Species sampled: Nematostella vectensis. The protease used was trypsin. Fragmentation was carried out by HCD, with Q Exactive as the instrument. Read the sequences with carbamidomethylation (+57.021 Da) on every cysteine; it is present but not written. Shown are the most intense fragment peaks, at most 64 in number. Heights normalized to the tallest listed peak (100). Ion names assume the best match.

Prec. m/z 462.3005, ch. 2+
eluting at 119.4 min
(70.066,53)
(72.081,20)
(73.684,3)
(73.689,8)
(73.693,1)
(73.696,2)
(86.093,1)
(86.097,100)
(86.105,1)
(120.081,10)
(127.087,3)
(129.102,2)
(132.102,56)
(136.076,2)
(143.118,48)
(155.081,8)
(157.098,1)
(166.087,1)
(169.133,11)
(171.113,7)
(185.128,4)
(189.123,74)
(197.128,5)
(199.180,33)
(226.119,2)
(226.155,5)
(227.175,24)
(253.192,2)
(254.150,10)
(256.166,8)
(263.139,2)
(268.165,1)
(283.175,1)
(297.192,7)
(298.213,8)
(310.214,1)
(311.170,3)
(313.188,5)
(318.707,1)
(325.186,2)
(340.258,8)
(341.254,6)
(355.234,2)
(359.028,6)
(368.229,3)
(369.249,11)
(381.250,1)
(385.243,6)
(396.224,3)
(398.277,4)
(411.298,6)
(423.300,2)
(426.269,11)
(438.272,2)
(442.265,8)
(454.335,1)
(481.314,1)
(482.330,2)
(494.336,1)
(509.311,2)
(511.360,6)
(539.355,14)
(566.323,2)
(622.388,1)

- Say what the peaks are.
  70.07 [P immonium] | 72.08 [V immonium] | 86.10 [L/I immonium] | 127.09 [internal GP-CO] | 129.10 [internal VG-CO] | 132.10 [y1+] | 155.08 [internal GP] | 157.10 [internal VG] | 169.13 [internal PV-CO] | 171.11 [y2-H2O+] | 185.13 [internal LA] | 189.12 [y2+] | 197.13 [internal PV] | 199.18 [a2+] | 226.12 [internal AGP] | 227.18 [b2+] | 254.15 [internal GPV] | 256.17 [internal LAA] | 298.21 [internal ILA] | 311.17 [internal GPVG] | 313.19 [internal LAAG] | 325.19 [internal AGPV] | 340.26 [b3+] | 369.25 [internal ILAA] | 385.24 [y4+] | 411.30 [b4+] | 442.27 [y5+] | 454.34 [a5+] | 482.33 [b5+] | 511.36 [a6+] | 539.36 [b6+]

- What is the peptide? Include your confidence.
  LILAAGPVGL
How sure: 99%
Could also be: -

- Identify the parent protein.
  Isovaleryl-CoA dehydrogenase, mitochondrial (NEMVEDRAFT_v1g194219, A7SWC2), residues 284 to 293.

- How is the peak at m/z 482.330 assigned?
  That peak, m/z 482.330, is b5+: the first 5 residues (LILAA), charge 1+.

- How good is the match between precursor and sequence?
  Against the calculated m/z of 462.2999, the error is +1.4 ppm.